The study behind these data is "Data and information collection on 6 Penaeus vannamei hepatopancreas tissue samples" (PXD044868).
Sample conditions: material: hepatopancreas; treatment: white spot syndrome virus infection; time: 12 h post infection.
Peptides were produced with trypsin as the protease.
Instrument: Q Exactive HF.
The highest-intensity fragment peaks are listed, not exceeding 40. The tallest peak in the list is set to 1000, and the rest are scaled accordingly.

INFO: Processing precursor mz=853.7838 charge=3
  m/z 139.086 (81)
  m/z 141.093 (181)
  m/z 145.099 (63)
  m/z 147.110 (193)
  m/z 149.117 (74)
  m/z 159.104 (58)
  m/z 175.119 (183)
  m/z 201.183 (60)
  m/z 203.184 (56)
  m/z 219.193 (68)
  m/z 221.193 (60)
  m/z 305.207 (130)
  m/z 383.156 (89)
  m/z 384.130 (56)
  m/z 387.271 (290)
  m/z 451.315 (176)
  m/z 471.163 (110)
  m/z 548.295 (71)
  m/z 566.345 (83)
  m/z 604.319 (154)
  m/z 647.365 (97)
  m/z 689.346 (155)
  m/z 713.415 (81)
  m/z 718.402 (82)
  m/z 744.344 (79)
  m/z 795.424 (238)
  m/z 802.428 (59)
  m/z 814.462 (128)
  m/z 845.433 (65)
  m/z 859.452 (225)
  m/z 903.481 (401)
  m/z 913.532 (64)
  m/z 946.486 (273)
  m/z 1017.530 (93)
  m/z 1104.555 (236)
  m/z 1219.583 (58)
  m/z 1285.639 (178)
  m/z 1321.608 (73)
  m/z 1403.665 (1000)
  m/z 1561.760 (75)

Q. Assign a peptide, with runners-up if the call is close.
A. [iTRAQ8plex]-NEVAGQPSESLTEVTFDK[iTRAQ8plex]
Confidence: very high, 99%
Other possibilities: none found

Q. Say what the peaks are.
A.
451.315  y1
548.295  b2
566.345  y2
647.365  b3
713.415  y3
718.402  b4
814.462  y4
903.481  b6
913.532  y5
1285.639  b10-H2O